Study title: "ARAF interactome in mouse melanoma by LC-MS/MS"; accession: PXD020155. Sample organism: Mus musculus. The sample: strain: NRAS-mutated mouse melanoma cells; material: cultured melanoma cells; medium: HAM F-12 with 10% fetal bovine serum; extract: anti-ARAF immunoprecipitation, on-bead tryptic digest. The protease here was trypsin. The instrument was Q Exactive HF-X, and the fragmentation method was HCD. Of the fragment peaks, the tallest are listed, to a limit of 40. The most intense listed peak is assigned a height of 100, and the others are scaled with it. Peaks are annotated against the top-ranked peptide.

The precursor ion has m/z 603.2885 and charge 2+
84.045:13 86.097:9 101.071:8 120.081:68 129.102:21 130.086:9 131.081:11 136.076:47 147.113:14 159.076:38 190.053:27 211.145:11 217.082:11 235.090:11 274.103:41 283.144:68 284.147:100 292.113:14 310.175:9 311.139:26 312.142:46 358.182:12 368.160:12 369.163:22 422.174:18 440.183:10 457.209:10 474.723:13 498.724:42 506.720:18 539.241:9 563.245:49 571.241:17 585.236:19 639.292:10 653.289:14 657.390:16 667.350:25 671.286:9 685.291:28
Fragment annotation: 147.113 y1 +K | 657.390 y6 | 190.053 b1 +[Acetyl]-M[Oxidation] | 129.102 y1-H2O | 130.086 y1-NH3 | 84.045 imm. E-H2O | 101.071 imm. Q
Best match: [Acetyl]-M[Oxidation]ETEPVSVQK (very likely, 90%)
Formula: C50H84N12O20S
Precursor mass error: -1.7 ppm
Backbone bonds with an ion: 3 of 9
Protein: Protein PML (Pml, Q60953)
Protein's organism: Mus musculus
Residues the ladder does not order: E2-E4, P5-Q9